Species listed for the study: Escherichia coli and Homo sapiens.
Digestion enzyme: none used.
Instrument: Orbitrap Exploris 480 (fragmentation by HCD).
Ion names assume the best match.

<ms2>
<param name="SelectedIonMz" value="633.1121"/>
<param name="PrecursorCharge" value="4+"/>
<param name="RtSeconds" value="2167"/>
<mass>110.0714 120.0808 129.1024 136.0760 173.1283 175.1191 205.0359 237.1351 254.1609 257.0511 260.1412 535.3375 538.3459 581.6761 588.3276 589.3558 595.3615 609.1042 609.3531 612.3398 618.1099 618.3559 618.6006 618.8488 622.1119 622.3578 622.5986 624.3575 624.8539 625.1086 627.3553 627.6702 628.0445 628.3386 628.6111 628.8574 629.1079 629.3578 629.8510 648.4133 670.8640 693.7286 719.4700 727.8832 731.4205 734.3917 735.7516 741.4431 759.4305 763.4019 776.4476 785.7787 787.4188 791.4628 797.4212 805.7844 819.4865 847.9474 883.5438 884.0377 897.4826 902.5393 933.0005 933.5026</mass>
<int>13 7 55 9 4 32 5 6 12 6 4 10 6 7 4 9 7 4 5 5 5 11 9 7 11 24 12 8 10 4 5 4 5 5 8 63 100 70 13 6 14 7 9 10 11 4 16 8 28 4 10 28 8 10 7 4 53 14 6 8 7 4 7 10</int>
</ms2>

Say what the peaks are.
175.1191 = y1, 588.3276 = y4, 787.4188 = y6, 670.8640 = y11(2+), 727.8832 = y12(2+), 735.7516 = y19(3+), 759.4305 = y20(3+), 254.1609 = b2, 535.3375 = b5, 648.4133 = b6, 538.3459 = b10(2+), 595.3615 = b11(2+), 581.6761 = b16(3+), 624.3575 = b17(3+), 693.7286 = b19(3+), 731.4205 = b20(3+), 785.7787 = b21(3+), 797.4212 = y13-NH3(2+), 847.9474 = y14-NH3(2+), 897.4826 = y15-NH3(2+), 933.0005 = y16-NH3(2+), 237.1351 = b2-NH3, 902.5393 = b9-NH3, 628.6111 = prec-H2O(4+), 628.8574 = prec-NH3(4+), 110.0714 = H immonium, 136.0760 = Y immonium, 629.1079 = prec-NH3(4+) M+1, 629.3578 = prec-NH3(4+) M+2, 933.5026 = y16-NH3(2+) M+1

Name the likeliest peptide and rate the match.
PRAPIIAVTRNPQTARQAHLYR
Match confidence: high, 99%
Other possibilities: -

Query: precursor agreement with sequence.
The calculated m/z equals 633.1123; accordingly, the error equals -0.3 ppm.

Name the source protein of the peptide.
Pyruvate kinase PKM (PKM, P14618, Homo sapiens), residues 446 to 467.